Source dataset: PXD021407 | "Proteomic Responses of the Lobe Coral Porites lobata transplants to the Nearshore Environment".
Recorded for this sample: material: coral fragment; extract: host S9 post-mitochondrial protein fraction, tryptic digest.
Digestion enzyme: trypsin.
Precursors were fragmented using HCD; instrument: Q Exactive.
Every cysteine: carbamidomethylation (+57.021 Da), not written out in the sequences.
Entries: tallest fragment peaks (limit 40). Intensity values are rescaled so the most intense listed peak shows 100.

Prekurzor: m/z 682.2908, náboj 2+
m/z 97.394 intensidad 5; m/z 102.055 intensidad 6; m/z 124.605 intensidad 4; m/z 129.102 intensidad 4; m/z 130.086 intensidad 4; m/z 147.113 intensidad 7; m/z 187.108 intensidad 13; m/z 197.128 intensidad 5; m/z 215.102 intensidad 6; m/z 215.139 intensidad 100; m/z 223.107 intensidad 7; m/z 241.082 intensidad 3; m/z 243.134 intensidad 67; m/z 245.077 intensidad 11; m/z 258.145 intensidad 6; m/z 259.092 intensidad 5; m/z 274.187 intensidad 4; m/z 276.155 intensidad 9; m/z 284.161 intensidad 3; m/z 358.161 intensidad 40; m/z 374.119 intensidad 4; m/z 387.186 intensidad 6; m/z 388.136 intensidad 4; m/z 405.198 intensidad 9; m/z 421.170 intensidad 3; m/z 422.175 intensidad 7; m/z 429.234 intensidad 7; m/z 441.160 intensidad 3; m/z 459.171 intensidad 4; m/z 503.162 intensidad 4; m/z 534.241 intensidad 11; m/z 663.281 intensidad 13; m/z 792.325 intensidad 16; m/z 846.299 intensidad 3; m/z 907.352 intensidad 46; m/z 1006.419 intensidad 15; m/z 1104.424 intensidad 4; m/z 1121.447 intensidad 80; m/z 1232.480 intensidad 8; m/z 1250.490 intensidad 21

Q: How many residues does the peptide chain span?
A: 11 amino acid residues.

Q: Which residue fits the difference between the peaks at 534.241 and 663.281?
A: With a residue mass of 129.043, glutamate (E) matches the gap of 129.040.

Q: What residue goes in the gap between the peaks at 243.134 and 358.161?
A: Difference 115.027, in line with aspartate (D) (residue mass 115.027).

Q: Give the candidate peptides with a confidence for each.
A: IEDVDEEEEEK
Estimated confidence: very high
Also possible: -

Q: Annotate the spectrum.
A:
m/z 102.06: immonium E
m/z 129.10: y1-H2O+
m/z 130.09: y1-NH3+
m/z 147.11: y1+
m/z 187.11: int(DV-CO)
m/z 215.10: int(DV)
m/z 215.14: a2+
m/z 241.08: int(EE-H2O)
m/z 243.13: b2+
m/z 245.08: int(ED)
m/z 258.15: y2-H2O+
m/z 259.09: int(EE)
m/z 276.16: y2+
m/z 358.16: b3+
m/z 374.12: int(DEE)
m/z 387.19: y3-H2O+
m/z 388.14: int(EEE)
m/z 405.20: y3+
m/z 459.17: int(EDVD)
m/z 503.16: int(DEEE)
m/z 534.24: y4+
m/z 663.28: y5+
m/z 792.33: y6+
m/z 907.35: y7+
m/z 1006.42: y8+
m/z 1104.42: y9-NH3+
m/z 1121.45: y9+
m/z 1232.48: y10-H2O+
m/z 1250.49: y10+

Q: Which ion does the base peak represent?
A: The ion at m/z 215.139 is a2+, corresponding to the first 2 residues (IE), charge 1+, minus CO.

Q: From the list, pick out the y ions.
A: y1, y2, y3, y4, y5, y6, y7, y8, y9 and y10.

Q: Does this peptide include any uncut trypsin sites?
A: Missed cleavages: none.